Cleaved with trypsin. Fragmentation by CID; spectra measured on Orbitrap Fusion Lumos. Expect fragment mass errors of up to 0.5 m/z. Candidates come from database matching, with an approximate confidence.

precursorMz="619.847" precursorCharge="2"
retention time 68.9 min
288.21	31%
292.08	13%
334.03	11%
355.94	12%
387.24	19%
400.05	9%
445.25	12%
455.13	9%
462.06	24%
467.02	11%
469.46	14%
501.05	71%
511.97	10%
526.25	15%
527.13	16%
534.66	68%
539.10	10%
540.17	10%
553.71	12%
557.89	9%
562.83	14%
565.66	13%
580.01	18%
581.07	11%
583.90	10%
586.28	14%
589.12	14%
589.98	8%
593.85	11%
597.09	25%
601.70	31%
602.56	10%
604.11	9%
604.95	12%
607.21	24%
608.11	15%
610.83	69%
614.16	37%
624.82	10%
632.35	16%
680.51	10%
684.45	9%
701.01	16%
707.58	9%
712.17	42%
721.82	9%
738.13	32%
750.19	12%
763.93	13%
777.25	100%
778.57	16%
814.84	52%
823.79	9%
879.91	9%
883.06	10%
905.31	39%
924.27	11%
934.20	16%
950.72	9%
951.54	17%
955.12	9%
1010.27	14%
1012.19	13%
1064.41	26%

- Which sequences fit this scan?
    LGYQYINVLR [secure, 99%]

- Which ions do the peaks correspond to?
  y6 (777.25); y4 (501.05); p-H2O++ (610.83); y8++ (534.66); y7 (905.31); y5 (614.16); b6 (738.13); y2 (288.21); b9 (1064.41); b4 (462.06); b5-H2O (607.21); y3 (387.24); b8-NH3 (934.20); b3 (334.03)

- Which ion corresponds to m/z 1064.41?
  The signal at m/z 1064.41 corresponds to b9, namely the first 9 residues (LGYQYINVL), charge 1+.

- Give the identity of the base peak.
  m/z 777.25, ion y6, the last 6 residues (YINVLR), charge 1+.

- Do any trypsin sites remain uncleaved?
  Count: 0.

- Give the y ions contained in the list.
  y2, y3, y4, y5, y6, y7 and y8.